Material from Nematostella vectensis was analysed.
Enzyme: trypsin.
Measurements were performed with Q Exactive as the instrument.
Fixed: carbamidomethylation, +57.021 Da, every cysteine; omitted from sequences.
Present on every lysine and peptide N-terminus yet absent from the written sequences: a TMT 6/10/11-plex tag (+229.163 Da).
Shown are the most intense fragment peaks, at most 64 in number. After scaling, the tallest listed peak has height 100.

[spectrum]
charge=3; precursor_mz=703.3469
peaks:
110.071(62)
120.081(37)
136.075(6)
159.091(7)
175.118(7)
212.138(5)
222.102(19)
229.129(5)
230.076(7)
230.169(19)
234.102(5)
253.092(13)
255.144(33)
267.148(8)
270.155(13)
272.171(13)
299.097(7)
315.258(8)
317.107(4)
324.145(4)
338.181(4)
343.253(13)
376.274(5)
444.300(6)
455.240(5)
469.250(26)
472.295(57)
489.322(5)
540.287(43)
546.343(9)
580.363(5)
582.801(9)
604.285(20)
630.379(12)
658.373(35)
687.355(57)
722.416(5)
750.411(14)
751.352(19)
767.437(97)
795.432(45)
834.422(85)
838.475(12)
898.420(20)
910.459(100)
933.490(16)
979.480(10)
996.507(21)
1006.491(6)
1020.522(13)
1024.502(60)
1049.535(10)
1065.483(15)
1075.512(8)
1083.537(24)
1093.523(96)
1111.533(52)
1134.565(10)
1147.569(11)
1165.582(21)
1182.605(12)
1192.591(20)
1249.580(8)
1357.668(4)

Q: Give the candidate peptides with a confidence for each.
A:
#1 IEWHDNSVFFAGGM(ox)PR (prob. 99%)

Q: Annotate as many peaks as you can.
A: 175.118 -> y1, 272.171 -> y2, 604.285 -> y6, 751.352 -> y7, 898.420 -> y8, 343.253 -> b1, 472.295 -> b2, 658.373 -> b3, 795.432 -> b4, 910.459 -> b5, 1024.502 -> b6, 1111.533 -> b7, 1357.668 -> b9, 255.144 -> y2-NH3, 469.250 -> y5-CH4SO, 540.287 -> y6-CH4SO, 687.355 -> y7-CH4SO, 834.422 -> y8-CH4SO, 933.490 -> y9-CH4SO, 1020.522 -> y10-CH4SO, 1134.565 -> y11-CH4SO, 1006.491 -> b6-H2O, 1093.523 -> b7-H2O, 1192.591 -> b8-H2O, 315.258 -> a1, 444.300 -> a2, 630.379 -> a3, 767.437 -> a4, 996.507 -> a6, 1083.537 -> a7, 230.076 -> int(DN), 253.092 -> int(HD), 299.097 -> int(DNS-H2O), 317.107 -> int(DNS), 324.145 -> int(WH), 110.071 -> imm H, 120.081 -> imm F, 159.091 -> imm W, 230.169 -> whole tag

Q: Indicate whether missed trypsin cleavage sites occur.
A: The peptide contains none.

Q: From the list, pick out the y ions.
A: y1, y2, y6, y7 and y8.